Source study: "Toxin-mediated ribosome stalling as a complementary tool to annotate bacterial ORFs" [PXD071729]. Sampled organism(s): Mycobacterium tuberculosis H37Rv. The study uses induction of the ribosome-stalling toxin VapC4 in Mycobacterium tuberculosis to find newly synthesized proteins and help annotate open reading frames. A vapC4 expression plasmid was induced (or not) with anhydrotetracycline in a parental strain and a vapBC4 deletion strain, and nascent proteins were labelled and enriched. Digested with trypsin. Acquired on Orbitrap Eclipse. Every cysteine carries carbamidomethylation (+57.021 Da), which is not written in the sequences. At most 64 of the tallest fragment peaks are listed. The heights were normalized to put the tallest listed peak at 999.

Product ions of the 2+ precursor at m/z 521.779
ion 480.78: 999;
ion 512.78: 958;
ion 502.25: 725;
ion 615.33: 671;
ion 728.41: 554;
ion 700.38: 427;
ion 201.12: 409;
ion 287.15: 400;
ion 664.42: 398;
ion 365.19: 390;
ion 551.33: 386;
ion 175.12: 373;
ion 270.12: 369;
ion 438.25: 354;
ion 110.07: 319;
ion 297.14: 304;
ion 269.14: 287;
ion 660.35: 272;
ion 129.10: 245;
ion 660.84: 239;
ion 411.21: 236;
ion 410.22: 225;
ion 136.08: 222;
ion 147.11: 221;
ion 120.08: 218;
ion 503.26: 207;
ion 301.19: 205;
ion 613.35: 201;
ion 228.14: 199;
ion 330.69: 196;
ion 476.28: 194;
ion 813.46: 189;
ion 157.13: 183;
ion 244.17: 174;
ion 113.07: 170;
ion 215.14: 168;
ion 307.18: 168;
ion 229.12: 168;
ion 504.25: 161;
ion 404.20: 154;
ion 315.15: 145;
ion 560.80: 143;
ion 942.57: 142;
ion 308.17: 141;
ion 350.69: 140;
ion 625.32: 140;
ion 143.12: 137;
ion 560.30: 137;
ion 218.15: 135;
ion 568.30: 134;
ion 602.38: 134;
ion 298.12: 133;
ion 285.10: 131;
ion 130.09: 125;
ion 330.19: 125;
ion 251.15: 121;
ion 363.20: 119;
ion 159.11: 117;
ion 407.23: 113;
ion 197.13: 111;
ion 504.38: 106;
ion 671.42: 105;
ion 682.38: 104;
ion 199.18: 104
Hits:
  QWILHM[+15.9949]AK (0.99)
Modifications: oxidation on M6
Elemental formula: C48H75N13O11S
Theoretical neutral mass: 1041.5430 Da
Share of listed intensity explained: 52%
Backbone bonds with an ion: 6 of 7
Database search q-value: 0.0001
Observed mass: 1041.543 Da
Annotated peaks: H immonium (110.07) | y_1-H2O (129.10) | y_1-NH3 (130.09) | y_1 (147.11) | y_2-NH3 (201.12) | y_2 (218.15) | int. LH (251.15) | int. HM[+15.9949] (285.10) | a_2 (287.15) | b_2-H2O (297.14) | b_2-NH3 (298.12) | y_3-CH4SO (301.19) | y_5++ (308.17) | b_2 (315.15) | b_5-H2O++ (330.69) | y_3 (365.19) | b_6-H2O++ (404.20) | b_3-H2O (410.22) | b_3-NH3 (411.21) | y_4-CH4SO (438.25) | y_4 (502.25) | parent-H2O++ (512.78) | y_5-CH4SO (551.33) | y_5 (615.33) | y_6-CH4SO (664.42) | y_6 (728.41)